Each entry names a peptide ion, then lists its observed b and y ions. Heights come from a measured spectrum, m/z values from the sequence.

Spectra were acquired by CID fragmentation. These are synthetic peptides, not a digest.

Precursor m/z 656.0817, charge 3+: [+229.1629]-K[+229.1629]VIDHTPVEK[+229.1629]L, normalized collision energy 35
moz:294.218, i:1, label:b1^2
moz:343.752, i:3, label:b2^2
moz:400.294, i:5, label:b3^2
moz:407.765, i:4, label:y5^2
moz:457.807, i:100, label:b4^2
moz:458.289, i:45, label:y6^2
moz:489.360, i:6, label:y2
moz:526.337, i:15, label:b5^2
moz:526.819, i:11, label:y7^2
moz:576.861, i:39, label:b6^2
moz:618.402, i:8, label:y3
moz:625.387, i:2, label:b7^2
moz:640.874, i:1, label:y9^2
moz:717.471, i:3, label:y4
moz:739.443, i:4, label:b9^2
moz:799.581, i:2, label:b3
moz:814.524, i:59, label:y5
moz:914.608, i:8, label:b4
moz:915.571, i:8, label:y6
moz:1051.666, i:3, label:b5
moz:1052.630, i:25, label:y7
moz:1152.714, i:2, label:b6

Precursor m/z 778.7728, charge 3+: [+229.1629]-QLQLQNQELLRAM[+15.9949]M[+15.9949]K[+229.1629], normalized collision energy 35
moz:358.229, i:50, label:b1
moz:471.313, i:25, label:b2
moz:599.371, i:50, label:b3
moz:712.456, i:50, label:b4
moz:797.467, i:25, label:b11^2
moz:840.514, i:25, label:b5
moz:868.473, i:50, label:y12^2
moz:932.503, i:25, label:y13^2
moz:989.045, i:100, label:y14^2
moz:1211.658, i:25, label:b8

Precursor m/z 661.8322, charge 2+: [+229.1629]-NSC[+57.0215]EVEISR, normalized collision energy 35
moz:262.151, i:3, label:y2
moz:344.213, i:14, label:b1
moz:375.235, i:39, label:y3
moz:431.245, i:7, label:b2
moz:504.278, i:7, label:y4
moz:591.276, i:9, label:b3
moz:603.346, i:38, label:y5
moz:720.318, i:55, label:b4
moz:732.389, i:6, label:y6
moz:819.387, i:32, label:b5
moz:892.419, i:14, label:y7
moz:948.429, i:100, label:b6
moz:979.451, i:29, label:y8
moz:1061.513, i:29, label:b7
moz:1148.546, i:22, label:b8

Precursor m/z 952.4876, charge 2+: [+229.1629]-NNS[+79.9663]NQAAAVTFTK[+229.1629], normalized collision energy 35
moz:344.213, i:9, label:b1
moz:376.276, i:20, label:y1
moz:458.256, i:6, label:b2
moz:477.323, i:16, label:y2
moz:624.392, i:20, label:y3
moz:625.254, i:5, label:b3
moz:723.863, i:2, label:y11^2
moz:725.440, i:46, label:y4
moz:739.297, i:1, label:b4
moz:824.508, i:29, label:y5
moz:867.356, i:17, label:b5
moz:895.545, i:100, label:y6
moz:938.393, i:9, label:b6
moz:966.582, i:22, label:y7
moz:1009.430, i:11, label:b7
moz:1037.619, i:23, label:y8
moz:1080.467, i:13, label:b8
moz:1165.678, i:9, label:y9
moz:1179.536, i:24, label:b9
moz:1279.721, i:27, label:y10
moz:1280.583, i:14, label:b10
moz:1427.652, i:3, label:b11
moz:1446.719, i:4, label:y11
moz:1528.699, i:4, label:b12
moz:1560.762, i:2, label:y12

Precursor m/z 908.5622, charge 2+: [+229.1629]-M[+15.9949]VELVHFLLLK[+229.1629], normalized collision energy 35
moz:376.276, i:74, label:y1
moz:377.206, i:24, label:b1
moz:476.274, i:8, label:b2
moz:477.768, i:7, label:b6^2
moz:489.360, i:48, label:y2
moz:500.331, i:4, label:y6^2
moz:551.302, i:9, label:b7^2
moz:602.444, i:48, label:y3
moz:605.317, i:20, label:b3
moz:606.408, i:6, label:y8^2
moz:607.844, i:12, label:b8^2
moz:664.386, i:12, label:b9^2
moz:670.929, i:1, label:y9^2
moz:715.528, i:43, label:y4
moz:718.401, i:28, label:b4
moz:720.463, i:13, label:y10^2
moz:720.928, i:8, label:b10^2
moz:817.469, i:69, label:b5
moz:862.596, i:66, label:y5
moz:954.528, i:15, label:b6
moz:999.655, i:100, label:y6
moz:1098.724, i:35, label:y7
moz:1101.596, i:23, label:b7
moz:1211.808, i:29, label:y8
moz:1214.681, i:20, label:b8
moz:1327.765, i:21, label:b9
moz:1340.850, i:16, label:y9
moz:1439.919, i:21, label:y10
moz:1440.849, i:36, label:b10

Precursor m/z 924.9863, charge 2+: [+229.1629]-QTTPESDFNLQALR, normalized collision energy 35
moz:358.229, i:13, label:b1
moz:359.240, i:3, label:y3
moz:431.251, i:3, label:y7^2
moz:459.276, i:10, label:b2
moz:487.299, i:2, label:y4
moz:488.764, i:2, label:y8^2
moz:532.280, i:5, label:y9^2
moz:560.324, i:30, label:b3
moz:600.383, i:3, label:y5
moz:645.328, i:2, label:y11^2
moz:714.426, i:3, label:y6
moz:746.376, i:8, label:y13^2
moz:786.419, i:12, label:b5
moz:861.494, i:100, label:y7
moz:873.452, i:4, label:b6
moz:976.521, i:3, label:y8
moz:988.478, i:37, label:b7
moz:1063.553, i:16, label:y9
moz:1135.547, i:4, label:b8
moz:1192.596, i:2, label:y10
moz:1249.590, i:6, label:b9
moz:1289.648, i:56, label:y11
moz:1362.674, i:5, label:b10
moz:1390.696, i:11, label:y12
moz:1490.732, i:5, label:b11
moz:1491.744, i:26, label:y13
moz:1561.770, i:4, label:b12
moz:1674.854, i:9, label:b13

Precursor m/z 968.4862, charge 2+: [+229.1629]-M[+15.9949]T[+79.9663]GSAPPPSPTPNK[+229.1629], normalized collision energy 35
moz:376.276, i:3, label:y1
moz:377.206, i:1, label:b1
moz:558.220, i:5, label:b2
moz:582.335, i:2, label:y9^2
moz:587.371, i:11, label:y3
moz:615.241, i:1, label:b3
moz:702.273, i:5, label:b4
moz:773.310, i:18, label:b5
moz:785.472, i:11, label:y5
moz:870.363, i:3, label:b6
moz:872.504, i:1, label:y6
moz:1066.609, i:8, label:y8
moz:1163.662, i:100, label:y9
moz:1234.699, i:11, label:y10
moz:1321.731, i:1, label:y11
moz:1349.601, i:1, label:b11
moz:1378.753, i:16, label:y12

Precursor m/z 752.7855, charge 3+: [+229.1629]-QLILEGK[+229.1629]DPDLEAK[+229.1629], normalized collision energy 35
moz:358.229, i:8, label:b1
moz:376.276, i:3, label:y1
moz:447.313, i:9, label:y2
moz:471.313, i:8, label:b2
moz:576.355, i:3, label:y3
moz:584.397, i:10, label:b3
moz:620.905, i:7, label:b7^2
moz:678.419, i:100, label:b8^2
moz:687.406, i:1, label:y8^2
moz:689.440, i:29, label:y4
moz:697.481, i:5, label:b4
moz:715.916, i:12, label:y9^2
moz:726.945, i:1, label:b9^2
moz:780.438, i:5, label:y10^2
moz:784.458, i:44, label:b10^2
moz:804.466, i:1, label:y5
moz:826.524, i:10, label:b5
moz:836.980, i:12, label:y11^2
moz:841.000, i:2, label:b11^2
moz:883.545, i:3, label:b6
moz:893.522, i:9, label:y12^2
moz:901.519, i:71, label:y6
moz:905.522, i:9, label:b12^2
moz:941.040, i:2, label:b13^2
moz:950.064, i:13, label:y13^2
moz:1016.546, i:3, label:y7
moz:1355.830, i:2, label:b8

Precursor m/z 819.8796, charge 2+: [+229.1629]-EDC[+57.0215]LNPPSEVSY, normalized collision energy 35
moz:368.182, i:1, label:y3
moz:681.309, i:1, label:y6
moz:747.354, i:7, label:b4
moz:778.362, i:75, label:y7
moz:861.397, i:100, label:b5
moz:892.405, i:5, label:y8
moz:958.450, i:2, label:b6
moz:1142.535, i:2, label:b8
moz:1271.578, i:3, label:b9
moz:1370.646, i:2, label:b10

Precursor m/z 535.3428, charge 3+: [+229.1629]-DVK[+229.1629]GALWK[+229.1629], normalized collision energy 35
moz:188.642, i:3, label:y1^2
moz:345.197, i:45, label:b1
moz:376.276, i:37, label:y1
moz:401.265, i:32, label:b3^2
moz:402.252, i:1, label:y5^2
moz:429.776, i:28, label:b4^2
moz:444.266, i:11, label:b2
moz:465.295, i:77, label:b5^2
moz:521.837, i:100, label:b6^2
moz:562.355, i:60, label:y2
moz:580.881, i:27, label:y6^2
moz:614.876, i:37, label:b7^2
moz:630.416, i:81, label:y7^2
moz:675.439, i:34, label:y3
moz:746.476, i:8, label:y4
moz:801.523, i:1, label:b3
moz:803.498, i:19, label:y5
moz:929.582, i:5, label:b5
moz:1042.666, i:5, label:b6
moz:1228.745, i:1, label:b7

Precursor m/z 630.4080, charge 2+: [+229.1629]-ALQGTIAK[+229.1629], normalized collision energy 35
moz:301.207, i:48, label:b1
moz:331.226, i:3, label:y4^2
moz:376.276, i:47, label:y1
moz:414.291, i:64, label:b2
moz:447.313, i:61, label:y2
moz:542.350, i:81, label:b3
moz:560.397, i:29, label:y3
moz:599.371, i:31, label:b4
moz:661.445, i:20, label:y4
moz:700.419, i:33, label:b5
moz:718.466, i:100, label:y5
moz:813.503, i:37, label:b6
moz:846.525, i:59, label:y6
moz:884.540, i:41, label:b7
moz:959.609, i:59, label:y7

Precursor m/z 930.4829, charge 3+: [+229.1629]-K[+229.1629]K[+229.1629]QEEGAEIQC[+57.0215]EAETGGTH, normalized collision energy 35
moz:314.146, i:2, label:y3
moz:371.167, i:6, label:y4
moz:472.215, i:16, label:y5
moz:472.847, i:4, label:b2^2
moz:536.876, i:5, label:b3^2
moz:587.428, i:8, label:b1
moz:601.258, i:17, label:y6
moz:601.759, i:8, label:y11^2
moz:665.919, i:33, label:b5^2
moz:672.295, i:10, label:y7
moz:694.429, i:8, label:b6^2
moz:729.948, i:15, label:b7^2
moz:730.310, i:19, label:y14^2
moz:794.831, i:53, label:y15^2
moz:801.337, i:11, label:y8
moz:851.011, i:31, label:b9^2
moz:859.352, i:5, label:y16^2
moz:915.040, i:16, label:b10^2
moz:944.686, i:4, label:b2
moz:961.368, i:7, label:y9
moz:995.056, i:10, label:b11^2
moz:1059.577, i:67, label:b12^2
moz:1072.745, i:11, label:b3
moz:1089.427, i:3, label:y10
moz:1095.096, i:50, label:b13^2
moz:1102.010, i:4, label:y18^2
moz:1159.617, i:100, label:b14^2
moz:1201.787, i:17, label:b4
moz:1202.511, i:10, label:y11
moz:1210.141, i:29, label:b15^2
moz:1238.651, i:26, label:b16^2
moz:1267.162, i:39, label:b17^2
moz:1317.686, i:59, label:b18^2
moz:1330.830, i:5, label:b5
moz:1331.553, i:5, label:y12
moz:1402.590, i:2, label:y13
moz:1458.888, i:2, label:b7
moz:1459.612, i:7, label:y14
moz:1587.931, i:3, label:b8
moz:1588.654, i:4, label:y15
moz:1701.015, i:4, label:b9

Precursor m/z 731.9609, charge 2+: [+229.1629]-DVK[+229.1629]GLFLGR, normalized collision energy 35
moz:345.197, i:7, label:b1
moz:444.266, i:2, label:b2
moz:486.318, i:3, label:b5^2
moz:492.293, i:3, label:y4
moz:510.332, i:2, label:y7^2
moz:559.852, i:100, label:b6^2
moz:605.377, i:1, label:y5
moz:616.394, i:7, label:b7^2
moz:644.905, i:6, label:b8^2
moz:662.398, i:5, label:y6
moz:801.523, i:3, label:b3
moz:858.545, i:1, label:b4
moz:971.629, i:2, label:b5
moz:1019.656, i:3, label:y7
moz:1118.725, i:7, label:y8
moz:1231.781, i:2, label:b7
moz:1288.803, i:5, label:b8